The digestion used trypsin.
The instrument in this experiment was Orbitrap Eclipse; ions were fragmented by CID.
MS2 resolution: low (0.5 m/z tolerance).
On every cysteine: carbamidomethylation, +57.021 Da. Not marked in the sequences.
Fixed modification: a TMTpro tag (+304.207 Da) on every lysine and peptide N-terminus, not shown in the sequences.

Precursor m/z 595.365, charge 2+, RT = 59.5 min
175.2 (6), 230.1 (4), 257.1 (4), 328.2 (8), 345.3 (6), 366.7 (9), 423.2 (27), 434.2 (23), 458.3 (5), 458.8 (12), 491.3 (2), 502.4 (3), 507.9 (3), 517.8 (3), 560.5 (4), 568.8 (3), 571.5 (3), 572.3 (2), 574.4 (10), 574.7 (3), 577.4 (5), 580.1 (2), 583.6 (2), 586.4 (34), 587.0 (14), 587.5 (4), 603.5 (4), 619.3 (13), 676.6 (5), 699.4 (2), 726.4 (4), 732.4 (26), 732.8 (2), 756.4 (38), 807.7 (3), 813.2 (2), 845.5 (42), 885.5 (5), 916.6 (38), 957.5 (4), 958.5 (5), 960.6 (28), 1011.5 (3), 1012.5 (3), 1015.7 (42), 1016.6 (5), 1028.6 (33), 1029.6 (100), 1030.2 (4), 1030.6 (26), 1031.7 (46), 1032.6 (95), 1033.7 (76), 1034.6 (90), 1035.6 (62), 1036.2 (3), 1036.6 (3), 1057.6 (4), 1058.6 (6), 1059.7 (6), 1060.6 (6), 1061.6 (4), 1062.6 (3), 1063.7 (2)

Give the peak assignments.
175.2 [y_1 +R], 345.3 [y_3 +AV], 458.3 [y_4 +I], 571.5 [y_5 +L], 699.4 [y_6 +Q], 756.4 [y_7 +G], 434.2 [b_1 +E], 491.3 [b_2 +G], 619.3 [b_3 +Q], 732.4 [b_4 +L], 845.5 [b_5 +I], 916.6 [b_6 +A], 1015.7 [b_7 +V], 257.1 [y_2-NH3], 328.2 [y_3-NH3], 586.4 [precursor-H2O^2], 1016.6 [b_7+i]

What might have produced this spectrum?
EGQLIAVR (confidence 0.99)

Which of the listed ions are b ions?
b1, b2, b3, b4, b5, b6 and b7.

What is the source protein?
Putative regulatory protein (KY5_2088c, A0A291Q6H1), residues 38 to 45; number of other genes with the same peptide: 1.

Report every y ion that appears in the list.
y1, y3, y4, y5, y6 and y7.

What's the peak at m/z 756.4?
At m/z 756.4: y_7, corresponding to the last 7 residues (GQLIAVR), charge 1+.